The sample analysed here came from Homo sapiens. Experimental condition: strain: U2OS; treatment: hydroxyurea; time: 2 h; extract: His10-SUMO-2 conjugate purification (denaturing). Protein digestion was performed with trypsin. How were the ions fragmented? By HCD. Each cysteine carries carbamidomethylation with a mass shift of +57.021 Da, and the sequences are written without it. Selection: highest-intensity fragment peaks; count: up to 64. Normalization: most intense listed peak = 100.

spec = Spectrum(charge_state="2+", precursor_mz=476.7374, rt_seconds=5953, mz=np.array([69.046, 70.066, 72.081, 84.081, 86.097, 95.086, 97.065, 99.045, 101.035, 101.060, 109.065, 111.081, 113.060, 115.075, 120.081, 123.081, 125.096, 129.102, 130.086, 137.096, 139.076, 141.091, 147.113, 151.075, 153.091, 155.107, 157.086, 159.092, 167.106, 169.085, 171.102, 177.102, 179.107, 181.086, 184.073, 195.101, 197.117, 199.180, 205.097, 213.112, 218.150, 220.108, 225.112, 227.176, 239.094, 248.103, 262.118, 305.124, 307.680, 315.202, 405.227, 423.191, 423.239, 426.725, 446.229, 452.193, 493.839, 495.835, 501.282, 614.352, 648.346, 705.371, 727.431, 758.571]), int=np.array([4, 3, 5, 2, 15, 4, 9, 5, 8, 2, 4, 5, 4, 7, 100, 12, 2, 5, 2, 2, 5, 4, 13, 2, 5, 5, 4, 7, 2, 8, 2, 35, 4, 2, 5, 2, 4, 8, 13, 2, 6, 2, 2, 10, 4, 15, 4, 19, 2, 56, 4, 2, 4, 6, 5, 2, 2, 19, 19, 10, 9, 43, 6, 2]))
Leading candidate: [+43.0058]-GFGFWPAK
Chance of being right: 99%
Could also be: none close
Theoretical neutral mass: 951.4603 Da
Share of listed intensity explained: 62%
Backbone bonds with an ion: 7 of 7
Source protein: Zinc finger MYND domain-containing protein 11 (ZMYND11, Q15326)
Observed mass: 951.460 Da
Order not shown by the fragments: none
Labelled peaks: 147.113 is y1, 218.150 is y2, 315.202 is y3, 501.282 is y4, 648.346 is y5, 705.371 is y6, 426.725 is y7^2+, 101.035 is b1, 248.103 is b2, 305.124 is b3, 452.193 is b4, 129.102 is y1-H2O, 130.086 is y1-NH3, 220.108 is a2, 177.102 is FG-CO internal, 205.097 is FG internal, 70.066 is immonium P, 84.081 is immonium K-NH3, 120.081 is immonium F, 159.092 is immonium W